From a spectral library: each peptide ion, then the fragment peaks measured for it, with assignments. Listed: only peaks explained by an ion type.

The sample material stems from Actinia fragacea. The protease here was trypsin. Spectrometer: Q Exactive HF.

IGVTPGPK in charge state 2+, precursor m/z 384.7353
<peaks>
[655.373,100] y7
[598.359,25] y6
[499.285,17] y5
[398.238,65] y4
[301.185,10] y3
[244.164,24] y2
[226.154,6] y2-H2O
[171.112,15] b2
[147.112,25] y1
[143.117,11] a2
[130.086,15] y1-NH3
[129.102,32] y1-H2O
</peaks>
ID confidence: firm, 99%

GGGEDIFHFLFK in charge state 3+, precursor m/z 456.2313
<peaks>
[838.457,39] y6
[691.388,17] y5
[554.331,37] y4
[545.284,20] int IFHF
[533.786,27] y8²⁺
[432.201,15] int FHF
[419.732,25] y6²⁺
[407.266,13] y3
[398.218,17] int IFH
[346.197,15] y5²⁺
[294.181,29] y2
[285.134,22] int FH
[261.159,12] int IF
[245.076,18] int ED
[229.118,27] int DI
[201.123,63] int DI-CO
[187.071,26] int GE
[159.076,38] int GE-CO
[147.112,38] y1
[130.086,20] y1-NH3
[129.102,23] y1-H2O
[120.080,100] imm(F)
[115.050,72] b2
[110.071,22] imm(H)
[102.055,19] imm(E)
</peaks>
ID confidence: firm, 99%